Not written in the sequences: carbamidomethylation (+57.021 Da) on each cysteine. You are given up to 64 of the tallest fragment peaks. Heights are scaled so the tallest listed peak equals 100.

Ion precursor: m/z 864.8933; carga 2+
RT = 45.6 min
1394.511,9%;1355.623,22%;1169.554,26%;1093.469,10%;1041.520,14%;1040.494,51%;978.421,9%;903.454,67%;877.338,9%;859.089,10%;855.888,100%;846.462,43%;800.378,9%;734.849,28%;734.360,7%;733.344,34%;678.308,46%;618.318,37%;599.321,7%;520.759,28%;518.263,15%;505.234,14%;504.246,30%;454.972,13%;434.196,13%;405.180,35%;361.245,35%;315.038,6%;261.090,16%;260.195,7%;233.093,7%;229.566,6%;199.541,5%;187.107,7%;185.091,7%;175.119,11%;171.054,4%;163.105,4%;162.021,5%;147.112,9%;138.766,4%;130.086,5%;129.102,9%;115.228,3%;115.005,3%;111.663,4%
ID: EMIGEEHGIDLAGSDR (firm)
Molecular formula: C70H113N21O28S
Calculated monoisotopic mass: 1727.7785 Da
Cleavages seen: 11 of 15
Protein match: Tubulin beta-1 chain (TUBB1, Q9H4B7)
Species: Homo sapiens
Observed mass: 1727.772 Da
Fragment annotation: 175.119 = y1, 233.093 = a2, 261.090 = b2, 434.196 = y4, 505.234 = y5, 520.759 = y10 2+, 618.318 = y6, 678.308 = y13 2+, 733.344 = y7, 734.849 = y14 2+, 800.378 = y15 2+, 855.888 = precursor-H2O 2+, 903.454 = y9, 978.421 = b9-H2O, 1040.494 = y10, 1093.469 = b10-H2O, 1169.554 = y11, 1355.623 = y13

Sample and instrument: Sample source (organism): Homo sapiens. Dissociation method: HCD.